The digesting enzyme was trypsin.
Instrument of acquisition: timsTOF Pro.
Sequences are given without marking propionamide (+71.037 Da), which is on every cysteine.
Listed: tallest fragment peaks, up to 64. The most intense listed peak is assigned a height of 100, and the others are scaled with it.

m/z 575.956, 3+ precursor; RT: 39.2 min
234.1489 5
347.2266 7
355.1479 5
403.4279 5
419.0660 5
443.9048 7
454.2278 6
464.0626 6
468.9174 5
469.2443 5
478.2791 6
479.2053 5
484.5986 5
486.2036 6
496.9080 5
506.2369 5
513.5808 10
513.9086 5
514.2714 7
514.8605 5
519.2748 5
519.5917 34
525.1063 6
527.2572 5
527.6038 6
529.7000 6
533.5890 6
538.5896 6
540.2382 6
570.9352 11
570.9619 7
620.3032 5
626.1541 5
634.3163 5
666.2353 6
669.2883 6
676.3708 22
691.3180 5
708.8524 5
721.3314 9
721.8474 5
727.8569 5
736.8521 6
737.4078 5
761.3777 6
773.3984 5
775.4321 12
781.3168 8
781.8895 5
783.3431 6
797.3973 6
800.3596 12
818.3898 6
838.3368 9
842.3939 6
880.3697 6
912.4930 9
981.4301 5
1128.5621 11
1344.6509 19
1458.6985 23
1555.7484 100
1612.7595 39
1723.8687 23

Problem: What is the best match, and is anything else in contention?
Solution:
1. LGPNSETDHVTPMISK, probability 0.99

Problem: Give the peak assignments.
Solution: 234.1489: y2; 347.2266: y3; 469.2443: b5; 514.2714: y9²⁺; 620.3032: y11-H2O²⁺; 676.3708: y6; 721.3314: y13-NH3²⁺; 775.4321: y7; 912.4930: y8; 1128.5621: y10; 1344.6509: y12; 1458.6985: y13; 1555.7484: y14; 1612.7595: y15